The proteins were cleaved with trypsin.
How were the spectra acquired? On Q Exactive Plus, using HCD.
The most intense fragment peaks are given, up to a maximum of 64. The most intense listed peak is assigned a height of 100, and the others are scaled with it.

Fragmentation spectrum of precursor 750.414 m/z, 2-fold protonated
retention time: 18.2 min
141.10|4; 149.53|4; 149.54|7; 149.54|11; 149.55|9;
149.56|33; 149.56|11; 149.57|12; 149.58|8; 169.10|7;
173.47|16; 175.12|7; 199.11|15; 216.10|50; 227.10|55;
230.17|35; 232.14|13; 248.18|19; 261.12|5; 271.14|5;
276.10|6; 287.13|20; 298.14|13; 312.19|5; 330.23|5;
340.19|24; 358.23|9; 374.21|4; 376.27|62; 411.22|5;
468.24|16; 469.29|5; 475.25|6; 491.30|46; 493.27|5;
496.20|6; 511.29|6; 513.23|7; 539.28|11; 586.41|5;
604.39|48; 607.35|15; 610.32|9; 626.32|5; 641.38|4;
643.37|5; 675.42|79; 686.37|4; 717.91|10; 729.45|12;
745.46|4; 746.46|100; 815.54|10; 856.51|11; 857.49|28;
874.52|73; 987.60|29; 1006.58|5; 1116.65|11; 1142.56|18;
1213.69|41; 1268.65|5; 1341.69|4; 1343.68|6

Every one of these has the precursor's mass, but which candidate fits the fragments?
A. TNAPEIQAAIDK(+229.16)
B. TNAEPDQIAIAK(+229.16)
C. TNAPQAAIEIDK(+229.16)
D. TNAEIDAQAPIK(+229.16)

Final answer: A, TNAPEIQAAIDK(+229.16).

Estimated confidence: confident, 99%
Matched peaks:
- internal AP-CO, 141.10
- internal AP, 169.10
- internal PE-CO, 199.11
- b(2), 216.10
- internal PE, 227.10
- tag ion, 230.17
- internal QAA, 271.14
- b(3), 287.13
- internal APE, 298.14
- internal PEI, 340.19
- y(1), 376.27
- internal APEI, 411.22
- internal PEIQ, 468.24
- y(2), 491.30
- b(5)-NH3, 496.20
- b(5), 513.23
- internal PEIQA, 539.28
- y(3), 604.39
- y(9)²⁺, 607.35
- internal PEIQAA, 610.32
- b(6), 626.32
- y(4), 675.42
- y(5), 746.46
- y(6)-H2O, 856.51
- y(6)-NH3, 857.49
- y(6), 874.52
- y(7), 987.60
- y(8), 1116.65
- y(9), 1213.69